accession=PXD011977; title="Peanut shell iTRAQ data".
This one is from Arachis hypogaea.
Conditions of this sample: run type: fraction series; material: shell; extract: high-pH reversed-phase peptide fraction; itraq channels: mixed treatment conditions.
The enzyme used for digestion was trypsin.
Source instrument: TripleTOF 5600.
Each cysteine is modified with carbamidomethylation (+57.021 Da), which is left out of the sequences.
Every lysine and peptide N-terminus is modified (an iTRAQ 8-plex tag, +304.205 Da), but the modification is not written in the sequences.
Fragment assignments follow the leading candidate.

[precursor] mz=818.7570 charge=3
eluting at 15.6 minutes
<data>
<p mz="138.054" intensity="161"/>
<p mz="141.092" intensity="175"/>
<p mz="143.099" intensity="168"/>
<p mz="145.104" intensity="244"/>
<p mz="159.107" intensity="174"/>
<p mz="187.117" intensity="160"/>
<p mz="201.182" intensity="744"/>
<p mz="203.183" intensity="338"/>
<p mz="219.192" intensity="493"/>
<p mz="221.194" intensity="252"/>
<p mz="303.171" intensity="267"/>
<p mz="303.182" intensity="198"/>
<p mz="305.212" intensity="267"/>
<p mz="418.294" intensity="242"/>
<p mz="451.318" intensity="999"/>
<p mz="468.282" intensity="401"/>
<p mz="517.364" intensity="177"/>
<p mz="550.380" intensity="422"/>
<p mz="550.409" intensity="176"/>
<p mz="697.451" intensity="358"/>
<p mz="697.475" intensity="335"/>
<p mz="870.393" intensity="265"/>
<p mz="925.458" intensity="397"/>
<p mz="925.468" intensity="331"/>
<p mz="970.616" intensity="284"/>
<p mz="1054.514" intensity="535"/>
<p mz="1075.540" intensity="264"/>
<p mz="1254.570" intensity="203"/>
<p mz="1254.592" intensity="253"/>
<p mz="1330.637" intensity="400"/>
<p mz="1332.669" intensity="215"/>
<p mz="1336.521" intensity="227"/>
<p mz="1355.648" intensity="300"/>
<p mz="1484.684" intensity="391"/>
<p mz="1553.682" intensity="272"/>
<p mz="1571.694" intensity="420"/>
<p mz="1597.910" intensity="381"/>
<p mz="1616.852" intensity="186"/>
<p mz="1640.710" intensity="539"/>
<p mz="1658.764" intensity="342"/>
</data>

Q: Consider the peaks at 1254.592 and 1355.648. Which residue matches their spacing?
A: The difference is 101.056, which corresponds to threonine (T), residue mass 101.048.

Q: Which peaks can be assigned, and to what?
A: 451.32 -> y1+; 550.38 -> y2+; 697.45 -> y3+; 468.28 -> b1+; 925.47 -> b5+; 1054.51 -> b6+; 1254.59 -> b8+; 1355.65 -> b9+; 1484.68 -> b10+; 1571.69 -> b11+; 1658.76 -> b12+; 1553.68 -> b11-H2O+; 1640.71 -> b12-H2O+; 870.39 -> b13-H2O++; 305.21 -> cleaved tag

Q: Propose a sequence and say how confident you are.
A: YGREDEAETESSVFVK
Assignment confidence: high

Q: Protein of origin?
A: DNA replication licensing factor MCM3 (Ahy_A03g010419, A0A445DM54), residues 518 to 533; the same sequence is also encoded elsewhere (other genes: 1).

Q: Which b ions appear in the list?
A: b1, b5, b6, b8, b9, b10, b11 and b12.

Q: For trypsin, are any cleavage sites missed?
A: Missed sites: 1, after R3.